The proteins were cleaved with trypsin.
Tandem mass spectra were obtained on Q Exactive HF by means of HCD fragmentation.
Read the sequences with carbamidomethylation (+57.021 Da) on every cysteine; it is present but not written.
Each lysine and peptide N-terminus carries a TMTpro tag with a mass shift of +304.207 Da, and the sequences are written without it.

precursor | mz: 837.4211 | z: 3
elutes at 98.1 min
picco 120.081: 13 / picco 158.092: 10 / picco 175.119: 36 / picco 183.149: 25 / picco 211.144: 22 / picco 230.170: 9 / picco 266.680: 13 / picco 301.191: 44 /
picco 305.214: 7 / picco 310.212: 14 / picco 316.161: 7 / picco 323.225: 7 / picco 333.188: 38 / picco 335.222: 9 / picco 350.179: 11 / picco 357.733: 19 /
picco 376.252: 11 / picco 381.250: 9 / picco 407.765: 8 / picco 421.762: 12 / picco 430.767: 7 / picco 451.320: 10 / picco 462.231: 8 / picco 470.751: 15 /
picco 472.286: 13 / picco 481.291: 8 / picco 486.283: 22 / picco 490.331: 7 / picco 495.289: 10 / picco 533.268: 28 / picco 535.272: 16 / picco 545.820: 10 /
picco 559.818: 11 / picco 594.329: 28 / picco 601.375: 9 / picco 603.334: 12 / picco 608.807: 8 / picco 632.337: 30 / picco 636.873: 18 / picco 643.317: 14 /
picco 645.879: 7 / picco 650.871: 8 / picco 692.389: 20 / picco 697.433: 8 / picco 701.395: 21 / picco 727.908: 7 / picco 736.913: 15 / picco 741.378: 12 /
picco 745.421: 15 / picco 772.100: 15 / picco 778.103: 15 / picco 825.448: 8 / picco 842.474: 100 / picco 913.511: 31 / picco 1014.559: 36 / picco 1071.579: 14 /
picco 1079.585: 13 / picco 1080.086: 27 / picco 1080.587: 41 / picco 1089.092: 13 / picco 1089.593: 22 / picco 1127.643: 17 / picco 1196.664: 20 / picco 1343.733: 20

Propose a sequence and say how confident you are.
{"ARS[Phospho]IQEFS[Phospho]LTAPLVAESAR": 0.99}

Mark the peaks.
120.081 = imm F, 158.092 = y1-NH3, 175.119 = y1, 183.149 = int. PL-CO, 211.144 = int. PL, 266.680 = b2²⁺, 301.191 = b3-H3PO4²⁺, 305.214 = cleaved tag, 310.212 = int. PLV, 316.161 = y3-NH3, 333.188 = y3, 350.179 = b3²⁺, 357.733 = b4-H3PO4²⁺, 376.252 = b1, 381.250 = int. APLV, 421.762 = b5-H3PO4²⁺, 462.231 = y4, 470.751 = b5²⁺, 486.283 = b6-H3PO4²⁺, 533.268 = y5, 535.272 = b6²⁺, 559.818 = b7-H3PO4²⁺, 601.375 = b3-H3PO4, 608.807 = b7²⁺, 632.337 = y6, 643.317 = b8-H3PO4²⁺, 745.421 = y7, 825.448 = y8-NH3, 842.474 = y8, 913.511 = y9, 1014.559 = y10, 1127.643 = y11, 1196.664 = y12-H3PO4, 1343.733 = y13-H3PO4

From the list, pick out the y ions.
y1, y3, y4, y5, y6, y7, y8, y9, y10 and y11.

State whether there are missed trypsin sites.
1 skipped, after R2.